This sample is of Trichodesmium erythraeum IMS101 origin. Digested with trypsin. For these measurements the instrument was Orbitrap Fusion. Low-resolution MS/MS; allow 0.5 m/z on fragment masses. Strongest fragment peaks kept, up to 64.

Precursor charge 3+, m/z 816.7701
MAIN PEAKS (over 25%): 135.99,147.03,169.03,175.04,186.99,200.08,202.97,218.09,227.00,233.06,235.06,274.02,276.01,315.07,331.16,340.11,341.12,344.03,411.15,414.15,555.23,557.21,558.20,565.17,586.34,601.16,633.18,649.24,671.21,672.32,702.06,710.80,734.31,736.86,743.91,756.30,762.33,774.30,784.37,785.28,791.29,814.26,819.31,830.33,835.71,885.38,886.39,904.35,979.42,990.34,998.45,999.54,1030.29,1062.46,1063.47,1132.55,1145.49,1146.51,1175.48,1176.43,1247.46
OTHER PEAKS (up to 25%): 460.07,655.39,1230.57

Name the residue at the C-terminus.
Lysine, symbol K.

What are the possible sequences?
GEQVPHPFIGIQM[+15.9949]ITLNPEIAK (99%)

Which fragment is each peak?
147.03 (y1); 186.99 (b2); 200.08 (y2-H2O); 218.09 (y2); 315.07 (b3); 331.16 (y3); 414.15 (b4); 460.07 (y4); 557.21 (y5); 671.21 (y6); 784.37 (y7); 885.38 (y8); 886.39 (y8 M+1); 998.45 (y9); 999.54 (y9 M+1); 1062.46 (b10); 1063.47 (b10 M+1); 1145.49 (y10); 1175.48 (b11); 1176.43 (b11 M+1)

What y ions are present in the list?
y1, y2, y3, y4, y5, y6, y7, y8, y9 and y10.

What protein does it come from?
Peptidase S1 and S6, chymotrypsin/Hap (Tery_3517, Q10YR7), residues 294 to 315.

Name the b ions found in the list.
b2, b3, b4, b10 and b11.

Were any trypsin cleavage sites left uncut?
None present.